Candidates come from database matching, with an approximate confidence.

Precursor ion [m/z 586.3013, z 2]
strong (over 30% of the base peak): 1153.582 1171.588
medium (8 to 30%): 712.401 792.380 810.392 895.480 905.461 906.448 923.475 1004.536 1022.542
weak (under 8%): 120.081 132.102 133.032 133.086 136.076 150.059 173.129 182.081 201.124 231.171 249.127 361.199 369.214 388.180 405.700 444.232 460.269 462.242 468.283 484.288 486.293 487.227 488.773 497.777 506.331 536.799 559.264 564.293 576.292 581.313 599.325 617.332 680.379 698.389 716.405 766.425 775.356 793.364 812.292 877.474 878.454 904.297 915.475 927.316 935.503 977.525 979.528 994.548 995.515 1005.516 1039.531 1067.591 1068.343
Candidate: QQYRFSIVM
Conf.: very strong, 99%
Precursor error: +2.1 ppm
Explained intensity: 64%
Backbone bonds with an ion: 5 of 8
Protein: Inverted formin-2 (INF2, Q27J81)
Taxon: Homo sapiens
Order not fixed by the main ion series: Y3-R4, F5-S6
Fragment assignments: 120.081 (imm(F)) | 136.076 (imm(Y)) | 150.059 (y1) | 249.127 (y2) | 405.700 (b6(2+)) | 462.242 (b7(2+)) | 559.264 (b4-NH3) | 576.292 (b4) | 792.380 (b6-H2O) | 793.364 (b6-NH3) | 810.392 (b6) | 895.480 (a7) | 905.461 (b7-H2O) | 906.448 (b7-NH3) | 915.475 (y7) | 923.475 (b7) | 994.548 (a8) | 1004.536 (b8-H2O) | 1005.516 (b8-NH3) | 1022.542 (b8) | 1171.588 (p)

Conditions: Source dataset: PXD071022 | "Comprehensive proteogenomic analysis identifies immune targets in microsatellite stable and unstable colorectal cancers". Sample origin: Homo sapiens. Conditions of this sample: material: primary tumor tissue (colon); clinical group: colorectal adenocarcinoma; extract: HLA class I peptides (W6/32 immunoprecipitation). The spectra come from peptides that were not subjected to protease digestion. Which instrument? Orbitrap Ascend.